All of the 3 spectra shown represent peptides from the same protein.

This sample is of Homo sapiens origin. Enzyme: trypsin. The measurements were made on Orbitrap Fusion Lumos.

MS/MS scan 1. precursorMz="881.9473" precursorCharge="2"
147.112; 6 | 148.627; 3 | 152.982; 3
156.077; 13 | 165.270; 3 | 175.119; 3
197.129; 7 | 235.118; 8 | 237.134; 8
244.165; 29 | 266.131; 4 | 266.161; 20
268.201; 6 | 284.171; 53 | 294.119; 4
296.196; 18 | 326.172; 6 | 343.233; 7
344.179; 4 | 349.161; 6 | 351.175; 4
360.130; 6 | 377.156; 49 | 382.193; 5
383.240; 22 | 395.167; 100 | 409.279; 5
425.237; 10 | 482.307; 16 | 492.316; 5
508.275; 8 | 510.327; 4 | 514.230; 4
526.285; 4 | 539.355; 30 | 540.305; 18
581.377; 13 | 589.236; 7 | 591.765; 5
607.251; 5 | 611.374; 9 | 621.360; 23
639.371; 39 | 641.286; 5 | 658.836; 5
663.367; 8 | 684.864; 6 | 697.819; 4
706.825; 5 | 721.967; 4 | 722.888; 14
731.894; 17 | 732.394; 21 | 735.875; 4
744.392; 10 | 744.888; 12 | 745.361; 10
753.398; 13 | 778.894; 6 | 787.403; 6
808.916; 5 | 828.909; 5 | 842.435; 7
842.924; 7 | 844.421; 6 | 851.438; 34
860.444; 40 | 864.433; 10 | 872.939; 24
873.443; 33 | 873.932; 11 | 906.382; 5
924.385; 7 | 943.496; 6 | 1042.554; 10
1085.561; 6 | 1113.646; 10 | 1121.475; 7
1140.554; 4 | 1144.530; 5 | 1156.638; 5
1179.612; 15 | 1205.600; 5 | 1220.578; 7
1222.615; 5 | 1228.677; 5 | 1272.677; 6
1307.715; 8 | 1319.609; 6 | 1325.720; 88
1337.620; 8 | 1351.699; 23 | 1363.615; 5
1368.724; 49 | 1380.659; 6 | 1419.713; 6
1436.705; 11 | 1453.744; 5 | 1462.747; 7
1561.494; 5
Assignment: EQHPDMSVTR(cit)VVVHK (90%)
Explained peaks: 147.112 y_1+ | 266.161 y_2-H2O+ | 284.171 y_2+ | 377.156 b_3-H2O+ | 383.240 y_3+ | 395.167 b_3+ | 482.307 y_4+ | 581.377 y_5+ | 589.236 b_5-H2O+ | 591.765 b_10++ | 607.251 b_5+ | 684.864 y_12++ | 744.392 y_13-H2O++ | 744.888 y_13-NH3++ | 753.398 y_13++ | 808.916 y_14-NH3++ | 872.939 p-H2O++ | 873.443 p-NH3++ | 906.382 b_8-H2O+ | 924.385 b_8+ | 1156.638 y_10+ | 1351.699 y_12-NH3+ | 1363.615 b_12-NH3+ | 1368.724 y_12+ | 1380.659 b_12+

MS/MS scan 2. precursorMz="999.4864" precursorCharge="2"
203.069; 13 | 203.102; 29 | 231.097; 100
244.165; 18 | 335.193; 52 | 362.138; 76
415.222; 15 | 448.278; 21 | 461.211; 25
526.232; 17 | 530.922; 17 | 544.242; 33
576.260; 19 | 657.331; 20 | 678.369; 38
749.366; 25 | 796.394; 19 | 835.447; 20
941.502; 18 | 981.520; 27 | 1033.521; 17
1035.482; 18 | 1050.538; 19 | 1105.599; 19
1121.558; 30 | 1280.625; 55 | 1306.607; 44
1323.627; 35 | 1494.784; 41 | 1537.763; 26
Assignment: TEMVTISDASQR(cit)TEISTK (90%)
Explained peaks: 203.102 a_2+ | 231.097 b_2+ | 335.193 y_3+ | 362.138 b_3+ | 448.278 y_4+ | 461.211 b_4+ | 544.242 b_5-H2O+ | 657.331 b_6-H2O+ | 678.369 y_6+ | 835.447 y_7+ | 1033.521 y_9-NH3+ | 1035.482 b_10+ | 1050.538 y_9+ | 1121.558 y_10+ | 1306.607 y_12-NH3+ | 1323.627 y_12+ | 1537.763 y_14+

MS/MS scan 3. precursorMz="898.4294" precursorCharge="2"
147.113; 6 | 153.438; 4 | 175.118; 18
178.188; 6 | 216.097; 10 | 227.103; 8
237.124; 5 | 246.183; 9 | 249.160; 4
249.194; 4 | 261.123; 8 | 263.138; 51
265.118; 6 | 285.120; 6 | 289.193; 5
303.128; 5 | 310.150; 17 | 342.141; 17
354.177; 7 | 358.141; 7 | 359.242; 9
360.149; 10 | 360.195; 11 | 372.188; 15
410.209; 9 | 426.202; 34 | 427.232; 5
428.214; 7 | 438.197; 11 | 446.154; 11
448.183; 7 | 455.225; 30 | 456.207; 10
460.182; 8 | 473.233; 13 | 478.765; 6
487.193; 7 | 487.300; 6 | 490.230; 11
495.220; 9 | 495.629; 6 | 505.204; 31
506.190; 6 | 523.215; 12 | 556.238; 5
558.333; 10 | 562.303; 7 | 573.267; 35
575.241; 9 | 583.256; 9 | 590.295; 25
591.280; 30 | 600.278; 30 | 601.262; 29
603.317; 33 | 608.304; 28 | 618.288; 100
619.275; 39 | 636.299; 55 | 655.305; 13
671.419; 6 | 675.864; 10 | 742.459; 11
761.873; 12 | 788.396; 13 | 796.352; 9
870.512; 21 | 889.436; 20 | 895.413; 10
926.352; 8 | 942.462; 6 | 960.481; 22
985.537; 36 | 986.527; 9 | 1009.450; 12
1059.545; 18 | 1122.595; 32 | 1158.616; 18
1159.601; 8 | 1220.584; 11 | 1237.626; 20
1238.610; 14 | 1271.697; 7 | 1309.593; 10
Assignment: TGDGDIDHDQALAQAIR (99%)
Explained peaks: 175.118 y_1+ | 359.242 y_3+ | 446.154 b_5+ | 487.300 y_4+ | 558.333 y_5+ | 671.419 y_6+ | 675.864 y_12++ | 742.459 y_7+ | 761.873 y_14++ | 870.512 y_8+ | 889.436 p-H2O++ | 926.352 b_9+ | 985.537 y_9+ | 1122.595 y_10+ | 1220.584 y_11-NH3+ | 1237.626 y_11+

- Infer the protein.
  Band 4.1-like protein 2 (EPB41L2, O43491).

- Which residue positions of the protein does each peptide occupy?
  TEMVTISDASQRTEISTK (875-892), TGDGDIDHDQALAQAIR (961-977), EQHPDMSVTRVVVHK (981-995).

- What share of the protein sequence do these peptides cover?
  50 of the 1005 residues, or 5%.